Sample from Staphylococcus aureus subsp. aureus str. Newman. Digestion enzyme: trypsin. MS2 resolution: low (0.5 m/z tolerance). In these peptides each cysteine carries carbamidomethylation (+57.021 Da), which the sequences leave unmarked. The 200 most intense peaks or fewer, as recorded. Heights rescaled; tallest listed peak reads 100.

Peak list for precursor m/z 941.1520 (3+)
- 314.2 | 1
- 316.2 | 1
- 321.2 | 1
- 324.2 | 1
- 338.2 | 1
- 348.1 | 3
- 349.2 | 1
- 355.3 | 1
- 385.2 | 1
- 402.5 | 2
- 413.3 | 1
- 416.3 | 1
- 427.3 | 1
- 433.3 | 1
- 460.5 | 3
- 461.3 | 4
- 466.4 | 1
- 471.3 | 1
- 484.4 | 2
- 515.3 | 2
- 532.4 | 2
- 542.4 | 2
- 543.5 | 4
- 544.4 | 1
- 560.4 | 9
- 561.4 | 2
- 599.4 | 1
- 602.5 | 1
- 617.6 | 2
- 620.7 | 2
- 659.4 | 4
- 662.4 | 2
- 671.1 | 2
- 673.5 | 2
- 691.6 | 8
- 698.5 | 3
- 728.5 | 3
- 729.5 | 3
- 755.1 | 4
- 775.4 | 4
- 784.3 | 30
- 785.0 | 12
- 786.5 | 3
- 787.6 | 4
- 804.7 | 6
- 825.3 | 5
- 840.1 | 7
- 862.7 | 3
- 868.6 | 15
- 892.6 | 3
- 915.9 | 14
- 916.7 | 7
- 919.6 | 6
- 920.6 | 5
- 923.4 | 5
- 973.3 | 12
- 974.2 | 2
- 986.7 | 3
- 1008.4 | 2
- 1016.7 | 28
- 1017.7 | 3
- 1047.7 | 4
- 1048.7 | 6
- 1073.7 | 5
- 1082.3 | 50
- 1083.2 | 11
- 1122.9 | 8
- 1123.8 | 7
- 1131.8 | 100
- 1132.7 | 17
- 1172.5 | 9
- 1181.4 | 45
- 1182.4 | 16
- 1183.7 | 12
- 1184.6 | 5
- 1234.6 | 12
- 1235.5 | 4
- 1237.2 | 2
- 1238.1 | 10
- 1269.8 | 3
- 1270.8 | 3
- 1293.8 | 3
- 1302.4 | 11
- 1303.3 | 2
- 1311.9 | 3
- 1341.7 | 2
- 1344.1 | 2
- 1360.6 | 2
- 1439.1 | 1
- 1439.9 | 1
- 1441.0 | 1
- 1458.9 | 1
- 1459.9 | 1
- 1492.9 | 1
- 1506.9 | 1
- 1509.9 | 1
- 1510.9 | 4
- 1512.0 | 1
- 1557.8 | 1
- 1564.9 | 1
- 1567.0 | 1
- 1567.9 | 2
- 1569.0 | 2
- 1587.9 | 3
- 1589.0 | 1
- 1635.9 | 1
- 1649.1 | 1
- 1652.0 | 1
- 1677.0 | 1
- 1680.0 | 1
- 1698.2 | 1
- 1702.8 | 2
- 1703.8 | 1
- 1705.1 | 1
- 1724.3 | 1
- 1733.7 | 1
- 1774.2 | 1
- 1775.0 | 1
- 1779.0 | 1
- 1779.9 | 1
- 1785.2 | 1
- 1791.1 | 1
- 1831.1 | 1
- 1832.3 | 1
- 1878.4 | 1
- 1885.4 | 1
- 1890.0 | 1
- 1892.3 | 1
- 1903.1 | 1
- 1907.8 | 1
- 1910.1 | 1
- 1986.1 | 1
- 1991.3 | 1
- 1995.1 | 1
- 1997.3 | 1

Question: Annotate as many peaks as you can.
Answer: 484.4 (y4) | 691.6 (y6 +AK[Label:13C(6)15N(2)]) | 804.7 (y7 +I) | 919.6 (y8 +D) | 460.5 (y8++) | 1048.7 (y9 +E) | 1510.9 (y13) | 915.9 (y16++ +PSK[Label:13C(6)15N(2)]) | 973.3 (y17++ +N) | 1016.7 (y18++ +S) | 1082.3 (y19++ +M) | 1131.8 (y20++ +V) | 1181.4 (y21++ +V) | 1238.1 (y22++ +L) | 1302.4 (y23++ +E) | 868.6 (y23+++) | 348.1 (b3 +FAE) | 461.3 (b4 +L) | 560.4 (b5 +V) | 659.4 (b6 +V) | 1311.9 (b12) | 1587.9 (b14 +FE) | 787.6 (y7-NH3) | 1122.9 (y20-H2O++) | 1172.5 (y21-H2O++) | 1234.6 (y11 or b22++) | 561.4 (b5 iso1) | 920.6 (y8 iso1) | 1512.0 (y13 iso1) | 1589.0 (b14 iso1)

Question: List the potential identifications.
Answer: FAELVVMSNPSK[Label:13C(6)15N(2)]FEDAEDIAK[Label:13C(6)15N(2)]ESLK[Label:13C(6)15N(2)]
Certainty: 99%

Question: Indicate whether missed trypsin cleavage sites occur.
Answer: Zero missed sites.

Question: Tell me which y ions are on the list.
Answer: y4, y6, y7, y8, y9, y13, y16, y17, y18, y19, y20, y21, y22 and y23.